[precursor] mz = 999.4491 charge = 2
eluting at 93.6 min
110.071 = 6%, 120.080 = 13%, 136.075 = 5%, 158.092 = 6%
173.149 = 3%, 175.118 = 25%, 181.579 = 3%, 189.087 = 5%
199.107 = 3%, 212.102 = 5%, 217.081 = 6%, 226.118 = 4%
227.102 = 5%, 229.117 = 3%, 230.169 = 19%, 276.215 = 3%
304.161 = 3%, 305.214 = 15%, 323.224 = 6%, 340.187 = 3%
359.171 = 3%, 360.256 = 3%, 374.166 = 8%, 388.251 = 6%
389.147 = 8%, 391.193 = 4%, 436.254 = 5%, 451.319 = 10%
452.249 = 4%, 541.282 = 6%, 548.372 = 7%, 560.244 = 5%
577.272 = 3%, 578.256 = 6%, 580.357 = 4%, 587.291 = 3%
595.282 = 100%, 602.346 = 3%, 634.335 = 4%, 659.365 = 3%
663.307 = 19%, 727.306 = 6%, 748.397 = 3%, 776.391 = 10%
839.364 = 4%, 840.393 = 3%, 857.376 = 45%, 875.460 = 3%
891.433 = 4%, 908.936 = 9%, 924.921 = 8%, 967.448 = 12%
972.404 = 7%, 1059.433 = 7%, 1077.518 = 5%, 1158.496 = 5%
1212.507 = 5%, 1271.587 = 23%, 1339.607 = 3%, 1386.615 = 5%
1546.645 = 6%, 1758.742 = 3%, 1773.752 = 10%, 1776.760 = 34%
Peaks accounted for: 175.12 y1, 304.16 y2, 391.19 y3, 595.28 y5, 857.38 y7, 972.40 y8, 1059.43 y9, 1158.50 y10, 1271.59 y11, 1386.62 y12, 1546.65 y13, 452.25 b1, 727.31 b3, 840.39 b4, 158.09 y1-NH3, 374.17 y3-NH3, 577.27 y5-H2O, 578.26 y5-NH3, 839.36 y7-H2O, 663.31 b3-CH4SO, 776.39 b4-CH4SO, 875.46 b5-CH4SO, 1077.52 b7-CH4SO, 1339.61 b9-CH4SO, 967.45 precursor-CH4SO(2+), 189.09 internal SE-CO, 217.08 internal SE, 229.12 internal DL, 389.15 internal C(+57.02)DL, 120.08 Imm-F, 305.21 intact tag
Plausible peptides: {"(+304.21)-M(+15.99)C(+57.02)DLVSDFDGFSER": "almost certain, 99%"}
Formula: C78[13C]7H129N19[15N]2O30S2 | Matched intensity: 65% | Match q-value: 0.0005 | Measured neutral mass: 1996.884 Da | Order taken from the database: F8-D9, G10-F11

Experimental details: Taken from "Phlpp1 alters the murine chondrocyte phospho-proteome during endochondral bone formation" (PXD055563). organism=Mus musculus. Sample conditions: material: chondrocytes; extract: total protein (unenriched); fraction: 03. Protease for the digest: trypsin. Instrument for these spectra: Orbitrap Fusion Lumos.